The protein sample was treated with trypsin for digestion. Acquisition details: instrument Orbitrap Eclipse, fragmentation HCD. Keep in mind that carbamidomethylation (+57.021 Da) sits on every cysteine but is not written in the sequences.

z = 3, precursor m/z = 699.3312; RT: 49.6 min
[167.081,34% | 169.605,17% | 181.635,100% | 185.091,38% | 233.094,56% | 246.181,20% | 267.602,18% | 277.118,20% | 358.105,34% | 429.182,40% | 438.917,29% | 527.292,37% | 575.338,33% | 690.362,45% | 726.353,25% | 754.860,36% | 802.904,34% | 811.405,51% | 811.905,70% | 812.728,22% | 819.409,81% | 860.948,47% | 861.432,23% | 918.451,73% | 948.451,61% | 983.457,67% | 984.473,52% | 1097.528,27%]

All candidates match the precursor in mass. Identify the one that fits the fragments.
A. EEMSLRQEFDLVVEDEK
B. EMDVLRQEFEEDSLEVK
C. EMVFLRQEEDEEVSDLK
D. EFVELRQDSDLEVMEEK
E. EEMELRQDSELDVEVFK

EMDVLRQEFEEDSLEVK, candidate B. Looking at matched b and y ions, we get 0 for A, 9 for B, 3 for C, 1 for D and 0 for E.

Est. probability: 99%
Marked peaks: 233.094 a2 | 246.181 y2 | 277.118 EF internal | 358.105 b3-H2O | 527.292 LRQE internal | 575.338 y5 | 690.362 y6 | 726.353 b6-H2O | 754.860 y12^2 | 811.405 y13^2 | 811.905 y13^2 13C | 819.409 y7 | 860.948 y14^2 | 918.451 y15^2 | 948.451 y8 | 983.457 b8-H2O